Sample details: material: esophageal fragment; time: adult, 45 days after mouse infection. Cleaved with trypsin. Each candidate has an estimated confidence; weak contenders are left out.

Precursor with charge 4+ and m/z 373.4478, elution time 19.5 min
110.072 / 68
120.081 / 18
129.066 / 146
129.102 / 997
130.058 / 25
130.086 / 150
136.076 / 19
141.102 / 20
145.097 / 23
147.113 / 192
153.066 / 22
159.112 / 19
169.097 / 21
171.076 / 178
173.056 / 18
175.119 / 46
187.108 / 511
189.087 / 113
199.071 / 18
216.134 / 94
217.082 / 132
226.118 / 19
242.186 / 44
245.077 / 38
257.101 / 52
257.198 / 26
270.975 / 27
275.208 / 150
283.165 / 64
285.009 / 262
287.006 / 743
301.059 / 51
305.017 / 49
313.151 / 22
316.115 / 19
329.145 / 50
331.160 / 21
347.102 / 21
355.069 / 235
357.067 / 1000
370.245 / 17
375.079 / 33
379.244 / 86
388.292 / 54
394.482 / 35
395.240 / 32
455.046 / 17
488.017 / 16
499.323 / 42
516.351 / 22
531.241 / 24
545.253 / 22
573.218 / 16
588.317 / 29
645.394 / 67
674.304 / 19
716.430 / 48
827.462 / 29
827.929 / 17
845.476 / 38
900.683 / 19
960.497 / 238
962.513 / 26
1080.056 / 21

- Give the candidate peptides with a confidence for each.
  1. TDVSKDEAEQIKK - 99%

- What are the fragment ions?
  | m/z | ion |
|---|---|
| 129.102 | y1-H2O |
| 130.086 | y1-NH3 |
| 147.113 | y1 |
| 189.087 | a2 |
| 199.071 | b2-H2O |
| 217.082 | b2 |
| 257.198 | y2-H2O |
| 275.208 | y2 |
| 388.292 | y3 |
| 499.323 | y4-NH3 |
| 516.351 | y4 |
| 588.317 | y10++ |
| 645.394 | y5 |
| 716.430 | y6 |
| 827.462 | y7-H2O |
| 845.476 | y7 |
| 960.497 | y8 |

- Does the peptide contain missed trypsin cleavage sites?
  n = 2; after K5 and K12.

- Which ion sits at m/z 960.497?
  That peak, m/z 960.497, is y8: the last 8 residues (DEAEQIKK), charge 1+.